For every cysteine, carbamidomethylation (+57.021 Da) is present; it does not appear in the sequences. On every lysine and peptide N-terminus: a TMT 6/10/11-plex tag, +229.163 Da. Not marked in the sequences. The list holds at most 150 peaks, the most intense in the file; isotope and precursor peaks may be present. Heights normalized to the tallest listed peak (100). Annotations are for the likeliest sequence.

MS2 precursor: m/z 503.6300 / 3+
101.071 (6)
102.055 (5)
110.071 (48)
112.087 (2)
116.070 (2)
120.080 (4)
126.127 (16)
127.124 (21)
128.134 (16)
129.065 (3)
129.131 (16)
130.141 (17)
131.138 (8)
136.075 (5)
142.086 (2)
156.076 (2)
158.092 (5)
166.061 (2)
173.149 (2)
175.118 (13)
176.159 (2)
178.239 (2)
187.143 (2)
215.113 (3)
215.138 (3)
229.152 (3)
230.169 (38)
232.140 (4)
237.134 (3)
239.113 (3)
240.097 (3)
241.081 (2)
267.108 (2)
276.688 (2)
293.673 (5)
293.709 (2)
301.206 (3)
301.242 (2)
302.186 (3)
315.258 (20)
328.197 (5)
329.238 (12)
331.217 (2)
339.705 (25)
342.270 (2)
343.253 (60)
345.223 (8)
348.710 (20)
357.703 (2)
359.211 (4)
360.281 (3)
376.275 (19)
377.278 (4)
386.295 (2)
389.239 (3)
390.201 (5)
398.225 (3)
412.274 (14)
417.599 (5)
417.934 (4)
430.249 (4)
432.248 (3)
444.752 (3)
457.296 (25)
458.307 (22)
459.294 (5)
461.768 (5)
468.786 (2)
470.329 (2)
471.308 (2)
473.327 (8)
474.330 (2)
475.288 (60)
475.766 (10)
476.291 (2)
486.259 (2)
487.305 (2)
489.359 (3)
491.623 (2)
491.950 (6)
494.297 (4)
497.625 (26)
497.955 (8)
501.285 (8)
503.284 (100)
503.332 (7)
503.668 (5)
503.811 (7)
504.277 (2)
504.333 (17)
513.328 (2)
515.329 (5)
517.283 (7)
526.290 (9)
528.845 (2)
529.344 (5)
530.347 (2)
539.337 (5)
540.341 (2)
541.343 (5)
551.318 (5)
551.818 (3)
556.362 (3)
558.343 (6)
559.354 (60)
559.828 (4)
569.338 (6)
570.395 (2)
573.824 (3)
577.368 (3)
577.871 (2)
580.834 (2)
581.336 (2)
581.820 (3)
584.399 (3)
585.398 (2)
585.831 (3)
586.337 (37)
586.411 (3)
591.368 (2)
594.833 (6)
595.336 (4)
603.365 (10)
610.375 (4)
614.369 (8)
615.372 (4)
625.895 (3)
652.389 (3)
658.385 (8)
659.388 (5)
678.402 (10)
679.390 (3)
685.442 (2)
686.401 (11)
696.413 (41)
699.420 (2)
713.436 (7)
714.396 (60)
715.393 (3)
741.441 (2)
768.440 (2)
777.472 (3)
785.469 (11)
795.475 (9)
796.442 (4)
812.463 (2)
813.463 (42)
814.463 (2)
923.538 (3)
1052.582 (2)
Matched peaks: 175.118 y1 +R; 232.140 y2 +G; 345.223 y3 +L; 458.307 y4 +L; 559.354 y5 +T; 696.413 y6 +H; 348.710 y6^2; 795.475 y7 +V; 923.538 y8 +Q; 1052.582 y9 +E; 329.238 b1 +V; 457.296 b2 +Q; 586.337 b3 +E; 714.396 b4 +Q; 813.463 b5 +V; 475.766 b6^2 +H; 526.290 b7^2 +T; 158.092 y1-NH3; 215.113 y2-NH3; 328.197 y3-NH3; 541.343 y5-H2O; 678.402 y6-H2O; 679.390 y6-NH3; 339.705 y6-H2O^2; 777.472 y7-H2O; 389.239 y7-H2O^2; 581.820 y10-H2O^2; 796.442 b5-NH3; 517.283 b7-H2O^2; 573.824 b8-H2O^2; 301.242 a1; 558.343 a3; 686.401 a4; 785.469 a5; 497.625 precursor-H2O^3; 187.143 internal TL-CO; 215.138 internal TL; 237.134 internal VH; 239.113 internal HT; 101.071 Imm-Q; 102.055 Imm-E; 110.071 Imm-H; 112.087 Imm-R-NH3; 230.169 whole tag; 126.127 tag reporter; 127.124 tag reporter; 128.134 tag reporter; 129.131 tag reporter; 130.141 tag reporter; 131.138 tag reporter; 497.955 precursor-H2O^3 isotope; 715.393 b4 isotope; 814.463 b5 isotope
Possible sequences: {"VQEQVHTLLGR": "near certain"}
Matched intensity: 55%
Bonds covered: 10 of 10

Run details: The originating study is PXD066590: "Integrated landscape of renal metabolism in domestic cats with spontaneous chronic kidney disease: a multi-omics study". Taxonomy: Felis catus. Recorded for this sample: material: kidney cortex. For digestion, trypsin was used. Instrument | Orbitrap Fusion Lumos.